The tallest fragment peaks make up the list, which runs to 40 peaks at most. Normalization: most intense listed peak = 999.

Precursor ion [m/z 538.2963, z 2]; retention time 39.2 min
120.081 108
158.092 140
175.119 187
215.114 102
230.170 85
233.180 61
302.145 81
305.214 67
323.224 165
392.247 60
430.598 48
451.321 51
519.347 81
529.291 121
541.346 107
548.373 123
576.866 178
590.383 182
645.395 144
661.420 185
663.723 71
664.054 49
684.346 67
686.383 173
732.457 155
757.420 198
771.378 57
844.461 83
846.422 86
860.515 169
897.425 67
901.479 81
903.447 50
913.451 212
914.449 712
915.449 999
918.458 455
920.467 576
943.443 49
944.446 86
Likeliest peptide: [TMTpro]-SFFASGR (confidence 0.95)
Elemental formula: C43[13C]7H75N11[15N]2O13
Calculated mass: 1074.5783 Da
Explained intensity: 21%
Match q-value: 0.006
Observed mass: 1074.578 Da
Order taken from the database: S5-G6
What each peak is:
175.119	y1
684.346	y6
392.247	b1
686.383	b3
757.420	b4
901.479	b6
158.092	y1-NH3
215.114	y2-NH3
302.145	y3-NH3
529.291	p-H2O++
120.081	Imm-F
305.214	intact tag

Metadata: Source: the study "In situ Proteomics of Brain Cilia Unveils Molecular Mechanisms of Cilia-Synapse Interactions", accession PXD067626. Species of origin: Mus musculus. Experimental condition: extract: streptavidin-enriched biotinylated proteins; fraction: fraction 11. Protease used: trypsin. Spectra were acquired by HCD fragmentation.